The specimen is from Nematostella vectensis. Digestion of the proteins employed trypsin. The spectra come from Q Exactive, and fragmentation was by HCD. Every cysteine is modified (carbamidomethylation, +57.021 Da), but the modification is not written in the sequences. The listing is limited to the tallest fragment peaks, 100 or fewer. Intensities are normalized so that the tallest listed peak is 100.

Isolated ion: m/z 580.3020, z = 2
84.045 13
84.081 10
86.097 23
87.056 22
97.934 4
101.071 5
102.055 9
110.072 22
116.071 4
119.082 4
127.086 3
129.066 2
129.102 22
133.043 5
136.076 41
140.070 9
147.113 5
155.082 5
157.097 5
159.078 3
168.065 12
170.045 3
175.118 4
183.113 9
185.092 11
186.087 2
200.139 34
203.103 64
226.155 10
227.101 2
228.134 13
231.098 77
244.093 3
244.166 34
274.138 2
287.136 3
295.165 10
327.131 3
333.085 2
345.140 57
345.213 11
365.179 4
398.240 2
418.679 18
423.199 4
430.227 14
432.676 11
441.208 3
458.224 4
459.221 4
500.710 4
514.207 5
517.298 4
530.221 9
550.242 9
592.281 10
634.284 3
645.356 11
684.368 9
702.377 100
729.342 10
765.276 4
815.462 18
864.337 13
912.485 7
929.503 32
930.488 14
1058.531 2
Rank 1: TENIGGATATPK (confidence 99%)
Elemental formula: C48H82N14O19
Calculated monoisotopic mass: 1158.5881 Da
Matched intensity: 69%
Backbone bonds with an ion: 8 of 11
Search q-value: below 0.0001
Precursor neutral mass: 1158.589 Da
Fragment matches: 702.377 -> y8, 231.098 -> b2, 203.103 -> a2, 345.140 -> b3, 200.139 -> int NI-28, 244.166 -> y2, 929.503 -> y10, 86.097 -> imm. L/I, 87.056 -> imm. N, 129.102 -> y1-18, 815.462 -> y9, 430.227 -> a4, 228.134 -> int NI, 84.045 -> imm. E-18, 645.356 -> y7, 345.213 -> y3, 84.081 -> imm. K-17, 226.155 -> y2-18, 102.055 -> imm. E, 684.368 -> y8-18, 912.485 -> y10-17, 101.071 -> int GA-28, 147.113 -> y1, 458.224 -> b4, 517.298 -> y5, 287.136 -> int GGAT, 327.131 -> b3-18, 244.093 -> int EN, 398.240 -> y4-18, 186.087 -> int GGA, 274.138 -> int TAT, 129.066 -> int GA